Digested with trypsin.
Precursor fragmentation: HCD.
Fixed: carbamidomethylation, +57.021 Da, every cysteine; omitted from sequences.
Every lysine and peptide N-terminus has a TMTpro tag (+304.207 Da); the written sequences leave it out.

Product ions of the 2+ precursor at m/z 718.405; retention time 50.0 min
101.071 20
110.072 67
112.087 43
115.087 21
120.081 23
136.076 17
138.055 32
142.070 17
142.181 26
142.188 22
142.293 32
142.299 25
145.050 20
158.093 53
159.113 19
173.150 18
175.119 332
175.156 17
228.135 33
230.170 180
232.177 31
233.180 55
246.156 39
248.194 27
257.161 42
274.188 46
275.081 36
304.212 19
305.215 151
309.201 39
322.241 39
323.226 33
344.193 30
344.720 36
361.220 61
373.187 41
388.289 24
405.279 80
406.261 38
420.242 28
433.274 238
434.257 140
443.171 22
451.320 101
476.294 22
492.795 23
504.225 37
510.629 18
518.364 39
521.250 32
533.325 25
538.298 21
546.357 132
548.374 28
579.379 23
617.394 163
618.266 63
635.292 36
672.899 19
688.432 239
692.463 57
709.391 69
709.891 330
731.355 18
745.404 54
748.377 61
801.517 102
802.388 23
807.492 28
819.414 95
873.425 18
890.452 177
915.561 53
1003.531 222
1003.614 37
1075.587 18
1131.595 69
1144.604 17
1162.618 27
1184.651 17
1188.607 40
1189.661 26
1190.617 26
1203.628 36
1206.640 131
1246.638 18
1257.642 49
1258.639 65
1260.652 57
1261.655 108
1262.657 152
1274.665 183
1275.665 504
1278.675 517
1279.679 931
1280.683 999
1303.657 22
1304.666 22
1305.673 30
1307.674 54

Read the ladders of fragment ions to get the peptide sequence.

The precursor m/z of 718.405 at charge 2+ translates to a neutral mass of 1434.795 Da.

Take water plus a proton (19.018) as the start and read the y series from the C-terminus:
y1 175.119: +156.101 = R
y2 274.188: +99.069 = V
y3 361.220: +87.032 = S
y4 521.250: +160.030 = C(+57.02)
y5 635.292: +114.042 = N
y6 748.377: +113.085 = L/I
y7 819.414: +71.037 = A
y8 890.452: +71.038 = A
y9 1003.531: +113.079 = L/I
MH+ minus the last y ion: 432.27 = Q with the terminal +304.21

b series (read from the N-terminus; start 1.007, a proton):
b1 433.274: +432.267 = Q with the terminal +304.21
b2 546.357: +113.083 = L/I
b3 617.394: +71.037 = A
b4 688.432: +71.038 = A
b5 801.517: +113.085 = L/I
b6 915.561: +114.044 = N
b7 1075.587: +160.026 = C(+57.02)
b8 1162.618: +87.031 = S
Delta mass, final b ion to full peptide (MH+ minus water): 255.17 = a gap (could be R + V, in either order)

Assigned peptide QLAALNCSVR, theoretical mass 1434.794 Da. The masses do not tell L from I, so that choice is not read from the ladders.

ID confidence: almost certain
What each peak is:
175.119	y_1 +R
274.188	y_2 +V
361.220	y_3 +S
521.250	y_4 +C
635.292	y_5 +N
748.377	y_6 +L
819.414	y_7 +A
890.452	y_8 +A
1003.531	y_9 +L
433.274	b_1 +Q
546.357	b_2 +L
617.394	b_3 +A
688.432	b_4 +A
801.517	b_5 +L
915.561	b_6 +N
1075.587	b_7 +C
1162.618	b_8 +S
158.093	y_1-NH3
257.161	y_2-NH3
344.193	y_3-NH3
504.225	y_4-NH3
618.266	y_5-NH3
731.355	y_6-NH3
802.388	y_7-NH3
873.425	y_8-NH3
1144.604	b_8-H2O
405.279	a_1
518.364	a_2
709.891	prec-NH3++
101.071	immonium Q
112.087	immonium R-NH3
305.215	cleaved tag